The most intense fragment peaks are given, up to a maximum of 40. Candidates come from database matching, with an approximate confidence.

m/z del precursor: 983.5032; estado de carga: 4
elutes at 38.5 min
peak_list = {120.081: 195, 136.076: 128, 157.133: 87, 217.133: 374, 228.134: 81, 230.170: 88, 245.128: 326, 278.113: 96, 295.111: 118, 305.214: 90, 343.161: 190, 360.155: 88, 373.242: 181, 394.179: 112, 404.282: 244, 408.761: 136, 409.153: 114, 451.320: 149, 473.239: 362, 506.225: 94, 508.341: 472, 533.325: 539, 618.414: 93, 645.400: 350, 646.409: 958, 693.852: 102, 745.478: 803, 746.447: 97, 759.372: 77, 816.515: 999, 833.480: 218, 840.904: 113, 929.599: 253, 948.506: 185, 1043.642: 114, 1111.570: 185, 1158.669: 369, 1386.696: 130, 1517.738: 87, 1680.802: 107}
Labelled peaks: y1 451.320, y2 508.341, y3 645.400, y4 746.447, y5 833.480, y6 948.506, y7 1111.570, y9 1386.696, y9 2+ 693.852, y10 1517.738, y10 2+ 759.372, y11 1680.802, y11 2+ 840.904, b1 404.282, b2 533.325, b3 646.409, b4 745.478, b5 816.515, b6 929.599, b7 1043.642, b8 1158.669, a3 618.414, PF-CO internal 217.133, IN internal 228.134, PF internal 245.128, NY internal 278.113, YM internal 295.111, IND internal 343.161, DPF internal 360.155, YMV internal 394.179, NYM internal 409.153, DPFI internal 473.239, DLNY internal 506.225, F immonium 120.081, Y immonium 136.076, whole tag 305.214
Best hit: [TMTpro]-VEIVAINDPFIDLNYMVYMFQYDSTHGK[TMTpro] (firm)
Chemical formula: C169[13C]14H274N36[15N]4O51S2
Calculated mass: 3929.9869 Da
Cleavages seen: 18 of 27
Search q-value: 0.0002
Order taken from the database: P9-V17, F20-Q21

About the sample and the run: In terms of species, the sample is from Mus musculus. Conditions of this sample: strain: C57BL/6J; material: embryonic heart ventricle; time: embryonic day 15.5; multiplexed genotypes: wild type and homozygous Actn2 p.Met228Thr (6 each). The protease here was trypsin. Spectrometer: Q Exactive HF.